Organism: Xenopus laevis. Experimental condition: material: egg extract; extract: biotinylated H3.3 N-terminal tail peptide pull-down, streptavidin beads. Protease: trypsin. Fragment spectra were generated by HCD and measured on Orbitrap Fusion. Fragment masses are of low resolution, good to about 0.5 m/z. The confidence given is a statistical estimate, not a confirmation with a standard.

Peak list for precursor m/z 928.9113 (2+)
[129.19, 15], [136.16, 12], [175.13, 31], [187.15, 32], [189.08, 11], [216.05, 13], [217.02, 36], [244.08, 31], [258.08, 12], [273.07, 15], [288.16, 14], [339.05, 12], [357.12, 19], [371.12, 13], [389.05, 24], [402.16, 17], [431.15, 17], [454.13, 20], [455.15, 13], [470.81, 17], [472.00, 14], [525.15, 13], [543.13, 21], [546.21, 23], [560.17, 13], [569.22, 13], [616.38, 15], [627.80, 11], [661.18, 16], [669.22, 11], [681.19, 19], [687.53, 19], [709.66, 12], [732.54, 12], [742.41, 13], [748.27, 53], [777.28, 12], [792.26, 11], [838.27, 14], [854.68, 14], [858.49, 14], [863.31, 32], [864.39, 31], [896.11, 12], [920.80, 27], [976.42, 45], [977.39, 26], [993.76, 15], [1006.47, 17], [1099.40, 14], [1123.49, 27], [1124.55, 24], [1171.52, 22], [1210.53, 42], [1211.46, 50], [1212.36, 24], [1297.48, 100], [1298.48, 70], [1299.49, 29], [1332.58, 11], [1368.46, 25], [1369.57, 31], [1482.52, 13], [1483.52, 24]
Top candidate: TDASNASSFLDSDELER (0.99)
Mods: none
Formula: C75H117N21O34
Theoretical neutral mass: 1855.8072 Da
Intensity explained: 43%
Bond coverage: 13 of 16
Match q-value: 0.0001
Observed mass: 1855.808 Da
Fragment ions: y1 at 175.13, a2 at 189.08, b2 at 217.02, b3 at 288.16, b4-H2O at 357.12, b6-NH3 at 543.13, y4 at 546.21, b6 at 560.17, y5 at 661.18, y6 at 748.27, y7 at 863.31, y8 at 976.42, y9 at 1123.49, y9 13C at 1124.55, y10 at 1210.53, y11 at 1297.48, y11 13C at 1298.48, y12 at 1368.46, y13 at 1482.52